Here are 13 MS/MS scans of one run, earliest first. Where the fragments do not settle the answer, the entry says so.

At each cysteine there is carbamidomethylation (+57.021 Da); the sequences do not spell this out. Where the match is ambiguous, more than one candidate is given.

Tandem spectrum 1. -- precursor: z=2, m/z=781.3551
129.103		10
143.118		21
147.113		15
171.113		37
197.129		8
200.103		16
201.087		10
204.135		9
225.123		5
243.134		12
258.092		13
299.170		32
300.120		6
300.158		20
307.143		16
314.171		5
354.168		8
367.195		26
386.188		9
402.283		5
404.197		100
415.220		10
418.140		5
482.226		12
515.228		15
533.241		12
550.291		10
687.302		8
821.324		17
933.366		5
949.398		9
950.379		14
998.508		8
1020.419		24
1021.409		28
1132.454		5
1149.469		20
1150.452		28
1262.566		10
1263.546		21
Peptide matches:
* VAQLEAQ[Deamidated]CQEPCK: 0.85
* VAQ[Deamidated]LEAQCQEPCK: 0.05
Peak identities for the first candidate: 129.103 y1-H2O | 143.118 a2 | 147.113 y1 | 171.113 b2 | 200.103 internal AQ | 201.087 internal EA | 225.123 internal LE-H2O | 243.134 internal LE | 258.092 internal PC | 299.170 b3 | 307.143 y2 | 314.171 internal LEA | 386.188 y3-H2O | 404.197 y3 | 418.140 internal Q[Deamidated]CQ | 515.228 y4-H2O | 533.241 y4 | 687.302 y11-H2O²⁺ | 821.324 y6 | 950.379 y7 | 1021.409 y8 | 1132.454 y9-H2O | 1150.452 y9 | 1263.546 y10

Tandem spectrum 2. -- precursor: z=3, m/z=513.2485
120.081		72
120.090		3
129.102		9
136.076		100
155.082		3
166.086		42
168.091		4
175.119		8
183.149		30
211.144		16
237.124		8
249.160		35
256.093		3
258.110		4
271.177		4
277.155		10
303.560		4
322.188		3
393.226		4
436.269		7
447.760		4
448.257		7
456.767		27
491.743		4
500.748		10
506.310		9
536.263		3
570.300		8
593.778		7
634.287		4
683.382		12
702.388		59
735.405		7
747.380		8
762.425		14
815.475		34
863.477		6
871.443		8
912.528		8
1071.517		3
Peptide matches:
* KGHIYQGSEADSVF: 0.85
Peak identities: 120.081 F immonium | 136.076 Y immonium | 166.086 y1 | 249.160 internal IY-CO | 277.155 internal IY | 436.269 b4 | 491.743 b9-H2O²⁺ | 500.748 b9²⁺ | 536.263 b10²⁺ | 593.778 b11²⁺ | 871.443 b8 | 1071.517 b10

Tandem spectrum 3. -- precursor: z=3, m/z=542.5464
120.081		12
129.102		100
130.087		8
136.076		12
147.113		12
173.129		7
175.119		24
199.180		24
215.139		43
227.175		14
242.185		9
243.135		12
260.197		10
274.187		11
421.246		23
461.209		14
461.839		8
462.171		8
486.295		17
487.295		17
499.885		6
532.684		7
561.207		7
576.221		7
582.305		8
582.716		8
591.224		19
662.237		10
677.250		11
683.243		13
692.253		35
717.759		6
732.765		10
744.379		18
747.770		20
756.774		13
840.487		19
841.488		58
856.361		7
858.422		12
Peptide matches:
* LESDVSAQMEYCR and a calcium ion in place of two protons (+37.947 Da), position not fixed by the fragments: 0.25
Peak identities: 136.076 Y immonium | 175.119 y1 | 215.139 a2 | 243.135 b2 | 461.839 y11³⁺ | 462.171 y11³⁺ isotope | 532.684 y8-H2O²⁺ | 582.716 y9-NH3²⁺ | 591.224 y9²⁺ | 683.243 y11-H2O²⁺ | 692.253 y11²⁺ | 747.770 y12-H2O²⁺ | 756.774 y12²⁺

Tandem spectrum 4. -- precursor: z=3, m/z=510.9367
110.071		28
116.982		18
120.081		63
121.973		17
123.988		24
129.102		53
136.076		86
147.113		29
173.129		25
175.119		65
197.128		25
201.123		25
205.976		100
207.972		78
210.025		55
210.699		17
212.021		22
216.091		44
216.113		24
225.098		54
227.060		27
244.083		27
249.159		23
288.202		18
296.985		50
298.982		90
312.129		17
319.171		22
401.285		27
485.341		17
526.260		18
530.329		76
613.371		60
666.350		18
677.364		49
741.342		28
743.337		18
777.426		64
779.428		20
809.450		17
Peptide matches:
* SHSLTTNIM[Oxidation]EILR: 0.99
Peak identities: 110.071 H immonium | 175.119 y1 | 225.098 b2 | 288.202 y2 | 312.129 b3 | 401.285 y3 | 526.260 b5 | 530.329 y4 | 677.364 y5 | 741.342 b7

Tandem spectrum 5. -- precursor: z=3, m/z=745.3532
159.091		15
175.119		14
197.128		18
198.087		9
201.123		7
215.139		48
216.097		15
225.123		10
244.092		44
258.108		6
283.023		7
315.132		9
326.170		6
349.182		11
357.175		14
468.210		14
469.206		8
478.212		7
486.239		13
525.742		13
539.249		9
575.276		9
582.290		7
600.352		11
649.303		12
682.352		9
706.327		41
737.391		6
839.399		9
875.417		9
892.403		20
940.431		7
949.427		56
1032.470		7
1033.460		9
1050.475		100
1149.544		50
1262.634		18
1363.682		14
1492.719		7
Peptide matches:
* ELNQ[Deamidated]AGQETLVTGWGYHSSR: 0.60
* ELN[Deamidated]QAGQETLVTGWGYHSSR: 0.35
Peak identities for the first candidate: 159.091 W immonium | 175.119 y1 | 201.123 internal VT | 215.139 a2 | 216.097 internal NQ[Deamidated]-CO | 225.123 b2-H2O | 244.092 internal NQ[Deamidated] | 258.108 internal QE | 315.132 internal NQ[Deamidated]A | 349.182 y3 | 357.175 b3 | 468.210 b4-H2O | 486.239 y4 | 525.742 y9²⁺ | 539.249 b5-H2O | 575.276 y10²⁺ | 649.303 y5 | 706.327 y6 | 839.399 y15²⁺ | 892.403 y7 | 949.427 y8 | 1032.470 y9-H2O | 1033.460 y9-NH3 | 1050.475 y9 | 1149.544 y10 | 1262.634 y11 | 1363.682 y12 | 1492.719 y13

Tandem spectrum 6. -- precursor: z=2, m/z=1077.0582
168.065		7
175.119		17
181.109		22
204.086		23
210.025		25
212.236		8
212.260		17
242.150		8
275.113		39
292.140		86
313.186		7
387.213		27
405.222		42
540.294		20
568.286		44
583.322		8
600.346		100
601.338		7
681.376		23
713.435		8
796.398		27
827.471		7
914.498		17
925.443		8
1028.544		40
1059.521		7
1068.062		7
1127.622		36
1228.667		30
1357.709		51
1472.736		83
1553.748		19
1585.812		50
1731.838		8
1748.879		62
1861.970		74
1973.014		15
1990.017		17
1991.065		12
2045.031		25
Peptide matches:
* [Delta:H(2)C(2)]-HQLYIDETVNSNIPTNLR: 0.90
Peak identities: 175.119 y1 | 242.150 internal QL | 275.113 b2-NH3 | 292.140 b2 | 387.213 b3-H2O | 405.222 b3 | 540.294 a4 | 568.286 b4 | 583.322 y5-NH3 | 600.346 y5 | 681.376 b5 | 713.435 y6 | 796.398 b6 | 827.471 y7 | 914.498 y8 | 925.443 b7 | 1028.544 y9 | 1068.062 precursor-H2O²⁺ | 1127.622 y10 | 1228.667 y11 | 1357.709 y12 | 1472.736 y13 | 1553.748 b13 | 1585.812 y14 | 1731.838 y15-NH3 | 1748.879 y15 | 1861.970 y16 | 1973.014 y17-NH3 | 1990.017 y17

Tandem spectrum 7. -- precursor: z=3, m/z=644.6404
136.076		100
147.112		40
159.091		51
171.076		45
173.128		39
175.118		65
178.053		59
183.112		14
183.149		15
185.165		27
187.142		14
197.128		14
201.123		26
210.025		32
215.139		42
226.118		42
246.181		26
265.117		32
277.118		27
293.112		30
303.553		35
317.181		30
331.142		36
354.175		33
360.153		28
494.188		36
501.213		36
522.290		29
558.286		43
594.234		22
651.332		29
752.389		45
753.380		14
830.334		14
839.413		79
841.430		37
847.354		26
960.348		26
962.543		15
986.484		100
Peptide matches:
* YENSPQQVFSTEFEVK: 0.99
Peak identities: 136.076 Y immonium | 147.112 y1 | 226.118 internal PQ | 246.181 y2 | 265.117 a2 | 277.118 internal EF | 293.112 b2 | 354.175 internal PQQ | 494.188 b4 | 522.290 y4 | 651.332 y5 | 752.389 y6 | 830.334 b7-NH3 | 839.413 y7 | 847.354 b7 | 986.484 y8

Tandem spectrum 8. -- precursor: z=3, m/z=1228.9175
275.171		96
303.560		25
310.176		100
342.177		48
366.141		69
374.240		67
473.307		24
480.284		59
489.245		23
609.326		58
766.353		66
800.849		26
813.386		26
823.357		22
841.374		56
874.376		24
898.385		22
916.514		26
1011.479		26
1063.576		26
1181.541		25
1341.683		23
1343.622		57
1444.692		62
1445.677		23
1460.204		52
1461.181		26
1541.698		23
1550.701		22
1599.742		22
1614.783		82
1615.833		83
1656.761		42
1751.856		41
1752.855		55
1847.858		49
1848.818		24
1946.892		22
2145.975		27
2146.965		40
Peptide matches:
* NVQFNYPHTSVTDVTQNNFHN[Deamidated]YFGGSEIVVAGK: 0.60
* NVQFNYPHTSVTDVTQN[Deamidated]NFHNYFGGSEIVVAGK: 0.15
* NVQFNYPHTSVTDVTQNN[Deamidated]FHNYFGGSEIVVAGK: 0.05
Peak identities for the first candidate: 275.171 y3 | 342.177 b3 | 374.240 y4 | 473.307 y5 | 489.245 b4 | 766.353 b6 | 916.514 y10 | 1063.576 y11 | 1341.683 y13 | 1460.204 y27²⁺

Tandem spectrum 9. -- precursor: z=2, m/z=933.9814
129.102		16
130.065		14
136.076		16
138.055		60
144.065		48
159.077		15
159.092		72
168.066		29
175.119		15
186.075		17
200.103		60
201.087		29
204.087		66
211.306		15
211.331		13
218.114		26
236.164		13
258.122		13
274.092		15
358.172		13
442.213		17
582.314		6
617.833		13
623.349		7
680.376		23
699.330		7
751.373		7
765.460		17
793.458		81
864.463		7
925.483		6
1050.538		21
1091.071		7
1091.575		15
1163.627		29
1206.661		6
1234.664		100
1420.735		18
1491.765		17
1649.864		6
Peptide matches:
* LAVTTHGLPCLAWASAQA: 0.99
Peak identities: 159.077 internal AS | 159.092 W immonium | 200.103 y2-H2O | 201.087 y2-NH3 | 218.114 y2 | 258.122 internal AW | 358.172 y4-H2O | 442.213 internal PCLA | 582.314 b11²⁺ | 617.833 b12²⁺ | 623.349 b6 | 680.376 b7 | 699.330 internal PCLAWA | 765.460 a8 | 793.458 b8 | 925.483 precursor-NH3²⁺ | 1050.538 b10 | 1163.627 b11 | 1206.661 a12 | 1234.664 b12 | 1420.735 b13 | 1491.765 b14 | 1649.864 b16

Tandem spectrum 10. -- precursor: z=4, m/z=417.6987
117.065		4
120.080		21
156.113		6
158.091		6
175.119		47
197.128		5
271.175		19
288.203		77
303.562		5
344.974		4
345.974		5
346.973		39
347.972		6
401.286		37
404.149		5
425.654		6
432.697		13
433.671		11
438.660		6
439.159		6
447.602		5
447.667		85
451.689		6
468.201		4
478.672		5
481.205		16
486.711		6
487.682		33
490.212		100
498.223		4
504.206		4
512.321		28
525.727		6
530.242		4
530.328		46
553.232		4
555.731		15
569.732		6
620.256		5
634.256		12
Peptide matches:
* DSHSLTTNIMEILR and a calcium ion in place of two protons (+37.947 Da), position not fixed by the fragments: 0.40
Peak identities: 158.091 y1-NH3 | 175.119 y1 | 271.175 y2-NH3 | 288.203 y2 | 401.286 y3 | 438.660 b8-H2O²⁺ | 439.159 b8-NH3²⁺ | 447.667 b8²⁺ | 504.206 b9²⁺ | 512.321 y4-H2O | 530.328 y4 | 569.732 b10²⁺ | 634.256 b11²⁺

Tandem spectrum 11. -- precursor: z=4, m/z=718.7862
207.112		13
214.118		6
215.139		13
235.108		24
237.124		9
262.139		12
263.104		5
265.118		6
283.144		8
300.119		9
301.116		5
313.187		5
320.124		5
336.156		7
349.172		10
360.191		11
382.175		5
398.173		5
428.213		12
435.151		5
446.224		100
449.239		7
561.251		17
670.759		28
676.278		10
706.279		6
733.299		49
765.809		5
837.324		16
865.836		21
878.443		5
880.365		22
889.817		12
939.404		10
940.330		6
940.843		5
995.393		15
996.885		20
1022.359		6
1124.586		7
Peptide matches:
* LTYAYFAGGDAGDAFDGFDFGDDPSDK and a calcium ion in place of two protons (+37.947 Da), position not fixed by the fragments: 0.40
Peak identities: 207.112 internal YA-CO | 215.139 b2 | 235.108 internal YA | 237.124 internal TY-CO | 262.139 y2 | 263.104 internal FD | 265.118 internal TY | 300.119 internal DPS | 301.116 internal AGGD | 320.124 internal FDG | 336.156 internal TYA | 349.172 y3 | 360.191 b3-H2O | 382.175 internal AYF | 398.173 internal YAY | 428.213 y4-H2O | 435.151 internal DGFD | 446.224 y4 | 449.239 b4 | 561.251 y5 | 676.278 y6 | 733.299 y7 | 880.365 y8 | 995.393 y9

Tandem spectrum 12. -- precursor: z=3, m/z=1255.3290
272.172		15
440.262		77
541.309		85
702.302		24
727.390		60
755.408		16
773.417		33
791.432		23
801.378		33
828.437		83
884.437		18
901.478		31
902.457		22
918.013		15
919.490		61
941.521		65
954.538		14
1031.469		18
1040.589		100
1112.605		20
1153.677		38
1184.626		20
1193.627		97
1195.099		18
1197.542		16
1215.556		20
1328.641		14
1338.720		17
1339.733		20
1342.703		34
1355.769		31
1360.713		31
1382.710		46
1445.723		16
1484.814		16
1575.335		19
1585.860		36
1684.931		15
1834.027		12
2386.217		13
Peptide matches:
* VGSAADIPINISETDLSLLTATVVPPSGREEPCLLK via the M+1 peak: 0.25
* VGSAADIPIN[Deamidated]ISETDLSLLTATVVPPSGREEPCLLK: 0.05
Peak identities for the first candidate: 1040.589 y19²⁺ | 1382.710 y12 | 1575.335 y29²⁺

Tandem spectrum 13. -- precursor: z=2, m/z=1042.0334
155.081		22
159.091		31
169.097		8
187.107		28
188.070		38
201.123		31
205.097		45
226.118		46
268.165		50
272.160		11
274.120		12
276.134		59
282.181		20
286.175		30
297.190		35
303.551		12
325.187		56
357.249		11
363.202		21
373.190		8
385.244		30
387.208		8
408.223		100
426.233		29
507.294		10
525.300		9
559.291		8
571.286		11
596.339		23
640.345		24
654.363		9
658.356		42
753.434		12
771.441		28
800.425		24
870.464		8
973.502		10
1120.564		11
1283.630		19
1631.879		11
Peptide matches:
* ATLVCLISDFYPGAVTVAW: 0.99
Peak identities: 155.081 b2-H2O | 159.091 W immonium | 201.123 internal IS | 205.097 y1 | 226.118 internal PGA | 268.165 b3-H2O | 272.160 internal AVT | 274.120 internal CL | 276.134 y2 | 286.175 b3 | 325.187 internal PGAV | 357.249 a4 | 373.190 internal LVC | 385.244 b4 | 387.208 internal CLI | 426.233 internal PGAVT | 525.300 internal PGAVTV | 640.345 b6-H2O | 658.356 b6 | 753.434 b7-H2O | 771.441 b7 | 800.425 y8 | 973.502 b9 | 1120.564 b10 | 1283.630 b11

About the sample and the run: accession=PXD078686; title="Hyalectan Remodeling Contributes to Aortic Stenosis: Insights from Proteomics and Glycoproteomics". Taxonomy: Homo sapiens. Human aortic valve leaflets from heart transplant donors (controls) and from patients with calcific aortic valve disease, the latter split into noncalcified and calcified regions, were profiled by extracellular matrix proteomics to study hyalectan remodelling. This dataset holds the guanidine hydrochloride (core matrisome) extracts. Sample conditions: material: aortic valve leaflet; extract: 4 M guanidine hydrochloride extract (core matrisome), deglycosylated. The peptides come from proteins digested with trypsin. These are HCD spectra acquired on Q Exactive HF.